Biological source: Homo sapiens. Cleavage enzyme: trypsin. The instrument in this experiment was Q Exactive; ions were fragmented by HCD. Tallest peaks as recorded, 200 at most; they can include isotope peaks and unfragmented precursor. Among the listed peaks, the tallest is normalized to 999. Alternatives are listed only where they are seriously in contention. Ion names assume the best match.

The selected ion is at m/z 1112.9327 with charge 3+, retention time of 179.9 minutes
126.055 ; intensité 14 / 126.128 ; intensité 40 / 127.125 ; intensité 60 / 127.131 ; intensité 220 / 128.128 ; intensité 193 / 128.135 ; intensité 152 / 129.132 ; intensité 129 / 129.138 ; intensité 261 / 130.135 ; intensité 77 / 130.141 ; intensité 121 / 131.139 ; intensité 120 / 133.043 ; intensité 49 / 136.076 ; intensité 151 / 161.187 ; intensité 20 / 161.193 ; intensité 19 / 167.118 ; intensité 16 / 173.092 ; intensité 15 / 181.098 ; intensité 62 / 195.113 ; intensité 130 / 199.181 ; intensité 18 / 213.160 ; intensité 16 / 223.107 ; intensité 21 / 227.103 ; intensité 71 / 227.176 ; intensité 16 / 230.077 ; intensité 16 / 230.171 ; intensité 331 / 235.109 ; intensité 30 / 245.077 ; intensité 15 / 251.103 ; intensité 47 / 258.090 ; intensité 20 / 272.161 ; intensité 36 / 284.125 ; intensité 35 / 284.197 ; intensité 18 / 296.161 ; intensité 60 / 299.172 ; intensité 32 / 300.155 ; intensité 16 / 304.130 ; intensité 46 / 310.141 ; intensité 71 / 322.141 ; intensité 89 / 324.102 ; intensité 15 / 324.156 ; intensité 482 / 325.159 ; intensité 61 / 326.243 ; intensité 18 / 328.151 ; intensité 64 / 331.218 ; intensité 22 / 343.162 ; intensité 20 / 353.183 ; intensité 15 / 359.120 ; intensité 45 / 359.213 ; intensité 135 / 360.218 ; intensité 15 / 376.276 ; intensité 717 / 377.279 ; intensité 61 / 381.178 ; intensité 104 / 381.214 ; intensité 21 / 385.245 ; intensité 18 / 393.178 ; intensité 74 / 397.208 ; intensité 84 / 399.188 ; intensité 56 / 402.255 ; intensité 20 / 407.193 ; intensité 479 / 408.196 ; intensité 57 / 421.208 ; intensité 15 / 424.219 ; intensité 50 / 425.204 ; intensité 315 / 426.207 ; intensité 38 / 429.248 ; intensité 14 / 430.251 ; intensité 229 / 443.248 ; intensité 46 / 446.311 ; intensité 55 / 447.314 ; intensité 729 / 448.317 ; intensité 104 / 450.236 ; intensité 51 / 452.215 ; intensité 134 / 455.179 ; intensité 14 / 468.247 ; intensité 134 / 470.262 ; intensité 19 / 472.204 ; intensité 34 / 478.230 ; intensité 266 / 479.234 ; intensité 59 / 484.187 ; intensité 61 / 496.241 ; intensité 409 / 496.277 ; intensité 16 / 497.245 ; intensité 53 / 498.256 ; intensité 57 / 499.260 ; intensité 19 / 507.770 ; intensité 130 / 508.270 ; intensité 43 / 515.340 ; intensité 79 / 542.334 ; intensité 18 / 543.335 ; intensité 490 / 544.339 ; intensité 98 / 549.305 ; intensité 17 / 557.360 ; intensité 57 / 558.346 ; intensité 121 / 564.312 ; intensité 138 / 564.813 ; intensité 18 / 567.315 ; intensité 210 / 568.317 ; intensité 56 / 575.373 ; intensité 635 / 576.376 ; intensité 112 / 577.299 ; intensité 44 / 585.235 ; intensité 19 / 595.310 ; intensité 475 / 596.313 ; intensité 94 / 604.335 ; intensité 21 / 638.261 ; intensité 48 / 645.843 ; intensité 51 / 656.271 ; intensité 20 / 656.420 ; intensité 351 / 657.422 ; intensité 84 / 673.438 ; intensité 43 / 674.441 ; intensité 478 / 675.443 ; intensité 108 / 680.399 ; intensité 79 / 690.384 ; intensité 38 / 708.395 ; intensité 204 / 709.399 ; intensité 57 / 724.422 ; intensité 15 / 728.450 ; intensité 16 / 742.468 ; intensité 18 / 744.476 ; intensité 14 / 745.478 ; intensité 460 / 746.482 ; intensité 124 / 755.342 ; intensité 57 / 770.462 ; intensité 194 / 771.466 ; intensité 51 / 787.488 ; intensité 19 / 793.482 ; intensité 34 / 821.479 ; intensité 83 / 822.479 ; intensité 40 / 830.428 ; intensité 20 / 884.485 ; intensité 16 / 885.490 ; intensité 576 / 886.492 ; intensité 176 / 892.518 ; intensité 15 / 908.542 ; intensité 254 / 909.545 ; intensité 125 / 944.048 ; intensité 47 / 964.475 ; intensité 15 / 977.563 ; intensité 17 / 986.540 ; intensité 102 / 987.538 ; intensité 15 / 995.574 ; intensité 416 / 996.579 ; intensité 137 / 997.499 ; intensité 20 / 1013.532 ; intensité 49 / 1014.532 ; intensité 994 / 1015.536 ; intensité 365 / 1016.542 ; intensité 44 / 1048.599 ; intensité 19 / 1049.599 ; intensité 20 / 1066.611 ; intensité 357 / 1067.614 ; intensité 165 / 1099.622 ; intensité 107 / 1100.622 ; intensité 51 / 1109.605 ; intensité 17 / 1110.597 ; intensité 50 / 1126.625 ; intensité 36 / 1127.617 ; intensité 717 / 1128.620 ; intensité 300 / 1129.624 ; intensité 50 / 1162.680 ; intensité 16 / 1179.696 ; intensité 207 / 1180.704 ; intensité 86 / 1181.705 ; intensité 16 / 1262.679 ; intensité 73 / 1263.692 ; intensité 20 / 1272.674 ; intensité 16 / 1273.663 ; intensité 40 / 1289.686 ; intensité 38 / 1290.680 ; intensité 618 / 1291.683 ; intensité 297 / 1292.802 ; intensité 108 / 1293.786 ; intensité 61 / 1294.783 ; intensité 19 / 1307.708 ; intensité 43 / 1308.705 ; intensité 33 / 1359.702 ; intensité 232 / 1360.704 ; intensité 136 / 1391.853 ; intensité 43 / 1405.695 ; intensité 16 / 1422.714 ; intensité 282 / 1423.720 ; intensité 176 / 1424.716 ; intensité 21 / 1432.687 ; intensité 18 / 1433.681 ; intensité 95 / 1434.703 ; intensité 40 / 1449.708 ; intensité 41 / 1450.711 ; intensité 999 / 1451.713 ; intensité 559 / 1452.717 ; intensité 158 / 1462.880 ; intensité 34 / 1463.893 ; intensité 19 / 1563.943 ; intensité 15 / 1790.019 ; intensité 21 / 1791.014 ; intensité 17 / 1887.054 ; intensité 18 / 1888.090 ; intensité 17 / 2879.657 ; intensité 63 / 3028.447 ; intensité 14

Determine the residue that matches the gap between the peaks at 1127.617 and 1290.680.
The interval measures 163.063 and matches tyrosine (Y), residue mass 163.063.

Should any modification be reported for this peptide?
Yes, list a TMT 6/10/11-plex tag on the N-terminus, carbamidomethylation on C10 and a TMT 6/10/11-plex tag on K26.

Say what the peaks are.
376.276: y(1), 447.314: y(2), 575.373: y(3), 674.441: y(4), 745.478: y(5), 908.542: y(6), 995.574: y(7), 1066.611: y(8), 1179.696: y(9), 1391.853: y(11), 1462.880: y(12), 1563.943: y(13), 1790.019: y(15), 944.048: y(16) 2+, 359.213: b(1), 430.251: b(2), 543.335: b(3), 656.420: b(4), 770.462: b(5), 885.490: b(6), 1014.532: b(7), 1127.617: b(8), 1290.680: b(9), 1450.711: b(10), 557.360: y(3)-H2O, 558.346: y(3)-NH3, 728.450: y(5)-NH3, 977.563: y(7)-H2O, 1048.599: y(8)-H2O, 997.499: b(7)-NH3, 1109.605: b(8)-H2O, 1110.597: b(8)-NH3, 1272.674: b(9)-H2O, 1273.663: b(9)-NH3, 1433.681: b(10)-NH3, 331.218: a(1), 402.255: a(2), 515.340: a(3), 742.468: a(5), 986.540: a(7), 1099.622: a(8), 1262.679: a(9), 1422.714: a(10), 167.118: internal PP-CO, 173.092: internal TA, 195.113: internal PP, 199.181: internal IL-CO, 213.160: internal VL, 223.107: internal SY-CO, 227.103: internal PE, 227.176: internal IL, 230.077: internal ND, 235.109: internal YA, 245.077: internal DE, 251.103: internal SY, 258.090: internal C[Carbamidomethyl]P, 272.161: internal TAV, 284.197: internal AVL, 299.172: internal AVQ, 304.130: internal ASY-H2O, 310.141: internal PET-H2O, 322.141: internal ASY, 324.102: internal YC[Carbamidomethyl], 324.156: internal PPE, 326.243: internal VLL, 328.151: internal PET, 343.162: internal LND, 359.120: internal NDE, 385.245: internal TAVL, 393.178: internal ASYA, 399.188: internal PETA, 421.208: internal SYAV, 425.204: internal PPET, 472.204: internal LNDE, 484.187: internal C[Carbamidomethyl]PPE, 496.241: internal PPETA, 498.256: internal PETAV, 595.310: internal PPETAV, 133.043: C(cam) immonium, 136.076: Y immonium, 230.171: tag ion, 126.128: reporter, 127.125: reporter, 127.131: reporter, 128.128: reporter, 128.135: reporter, 129.132: reporter, 129.138: reporter, 130.135: reporter, 130.141: reporter, 131.139: reporter, 325.159: internal PPE M+1, 360.218: b(1) M+1, 377.279: y(1) M+1, 426.207: internal PPET M+1, 448.317: y(2) M+1, 497.245: internal PPETA M+1, 499.260: internal PETAV M+1, 544.339: b(3) M+1, 576.376: y(3) M+1, 596.313: internal PPETAV M+1, 657.422: b(4) M+1, 675.443: y(4) M+1, 746.482: y(5) M+1, 771.466: b(5) M+1, 886.492: b(6) M+1, 909.545: y(6) M+1, 987.538: a(7) M+1, 996.579: y(7) M+1, 1015.536: b(7) M+1, 1016.542: b(7) M+2, 1049.599: y(8)-H2O M+1, 1067.614: y(8) M+1, 1100.622: a(8) M+1, 1128.620: b(8) M+1, 1129.624: b(8) M+2, 1180.704: y(9) M+1, 1181.705: y(9) M+2, 1263.692: a(9) M+1, 1291.683: b(9) M+1, 1423.720: a(10) M+1, 1424.716: a(10) M+2, 1451.713: b(10) M+1, 1452.717: b(10) M+2, 1463.893: y(12) M+1, 1791.014: y(15) M+1

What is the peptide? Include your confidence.
[TMT6plex]-EAILNDEIYC[Carbamidomethyl]PPETAVLLASYAVQAK[TMT6plex] (very high, 99%)

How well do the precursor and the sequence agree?
Error +1.0 ppm vs. calculated m/z 1112.9316.